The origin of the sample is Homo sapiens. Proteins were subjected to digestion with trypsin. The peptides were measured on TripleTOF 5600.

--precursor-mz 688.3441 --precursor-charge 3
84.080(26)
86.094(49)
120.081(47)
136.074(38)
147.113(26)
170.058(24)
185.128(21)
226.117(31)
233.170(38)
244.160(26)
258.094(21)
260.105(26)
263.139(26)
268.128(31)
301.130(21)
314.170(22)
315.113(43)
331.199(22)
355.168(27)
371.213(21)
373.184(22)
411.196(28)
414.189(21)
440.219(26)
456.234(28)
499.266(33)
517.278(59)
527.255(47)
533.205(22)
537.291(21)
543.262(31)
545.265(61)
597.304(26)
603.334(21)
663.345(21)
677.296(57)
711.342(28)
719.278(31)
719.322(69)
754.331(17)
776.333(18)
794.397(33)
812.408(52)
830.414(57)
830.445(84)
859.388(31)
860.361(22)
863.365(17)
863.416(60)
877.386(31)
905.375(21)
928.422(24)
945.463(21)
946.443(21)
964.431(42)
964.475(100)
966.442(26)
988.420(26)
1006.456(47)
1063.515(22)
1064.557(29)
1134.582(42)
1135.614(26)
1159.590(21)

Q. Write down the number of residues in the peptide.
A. Residues: 19.

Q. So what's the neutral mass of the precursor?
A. Result 2062.010 Da; calc: (m/z − 1.00728) × 3.

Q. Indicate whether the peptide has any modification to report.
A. Yes. Modification entry: carbamidomethylation on C2 and carbamidomethylation on C15.

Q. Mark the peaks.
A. y1+ (147.113), y3+ (331.199), y4+ (517.278), y5+ (677.296), y7+ (863.416), y9+ (1063.515), y10+ (1134.582), b2+ (260.105), b5+ (545.265), b8+ (830.414), y3-NH3+ (314.170), y4-H2O+ (499.266), y8-H2O+ (946.443), b5-H2O+ (527.255), b7-H2O+ (711.342), b8-H2O+ (812.408), K-NH3 immonium (84.080), L/I immonium (86.094)

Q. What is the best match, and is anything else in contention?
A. VC(cam)ATLPSTVAVTSVC(cam)WSPK (confidence 0.99)

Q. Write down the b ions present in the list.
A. b2, b5 and b8.

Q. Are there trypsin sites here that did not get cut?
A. None.

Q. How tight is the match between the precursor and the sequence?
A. A theoretical m/z of 688.3482 puts the error at -5.9 ppm.

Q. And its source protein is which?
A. Nuclear pore complex protein Nup214 (NUP214, P35658), residues 185 to 203.